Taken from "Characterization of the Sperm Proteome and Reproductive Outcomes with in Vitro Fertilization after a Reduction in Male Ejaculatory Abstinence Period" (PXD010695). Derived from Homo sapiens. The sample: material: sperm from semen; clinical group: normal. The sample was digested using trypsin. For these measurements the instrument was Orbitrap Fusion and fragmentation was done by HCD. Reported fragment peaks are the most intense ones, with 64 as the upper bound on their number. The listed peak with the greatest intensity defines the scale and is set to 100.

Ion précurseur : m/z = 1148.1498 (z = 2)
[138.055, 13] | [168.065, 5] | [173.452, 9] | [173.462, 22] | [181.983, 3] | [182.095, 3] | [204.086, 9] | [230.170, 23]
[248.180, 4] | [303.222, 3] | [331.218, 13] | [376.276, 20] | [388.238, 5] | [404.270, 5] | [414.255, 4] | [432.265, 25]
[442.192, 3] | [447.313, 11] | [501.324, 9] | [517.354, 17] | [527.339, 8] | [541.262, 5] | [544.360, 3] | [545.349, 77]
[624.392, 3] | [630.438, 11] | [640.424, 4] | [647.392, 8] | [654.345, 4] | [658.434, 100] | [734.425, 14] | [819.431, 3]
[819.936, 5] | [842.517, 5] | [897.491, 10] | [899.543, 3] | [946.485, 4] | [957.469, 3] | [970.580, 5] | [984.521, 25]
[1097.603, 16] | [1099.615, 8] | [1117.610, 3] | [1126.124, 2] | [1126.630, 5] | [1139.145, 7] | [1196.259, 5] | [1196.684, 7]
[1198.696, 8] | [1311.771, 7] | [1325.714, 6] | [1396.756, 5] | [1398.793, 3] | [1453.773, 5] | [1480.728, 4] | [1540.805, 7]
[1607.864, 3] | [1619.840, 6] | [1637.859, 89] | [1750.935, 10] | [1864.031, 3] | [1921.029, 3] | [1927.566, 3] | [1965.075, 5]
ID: [TMT6plex]-TTLLPSGAEVLSYSEAAK[TMT6plex] [0.99]
Precursor error: +3.3 ppm | Cleavages seen: 16 of 17 | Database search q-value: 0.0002 | From protein: Metalloreductase STEAP4 (STEAP4, Q687X5) | Stretches of unproven order: E15-A16
Peak assignments: 658.43 b4, 1637.86 y14, 545.35 b3, 984.52 y7, 432.27 b2, 230.17 cleaved tag, 376.28 y1, 517.35 a3, 1097.60 y8, 734.43 y5, 331.22 b1, 447.31 y2, 630.44 a4, 897.49 y6, 1750.94 y15, 501.32 y3-17, 1099.62 b9, 647.39 y4, 527.34 b3-18, 1198.70 b10, 1139.15 precursor-18^2, 1540.81 y13, 1311.77 b11, 1619.84 y14-18, 1325.71 y10, 1396.76 y11, 970.58 b8, 1453.77 y12, 404.27 a2, 819.94 y14^2 isotope, 842.52 b6, 541.26 internal PSGAEV, 1965.08 y17, 414.26 b2-18, 640.42 b4-18, 1398.79 b12, 819.43 y14^2, 899.54 b7, 442.19 internal PSGAE, 1864.03 y16, 303.22 a1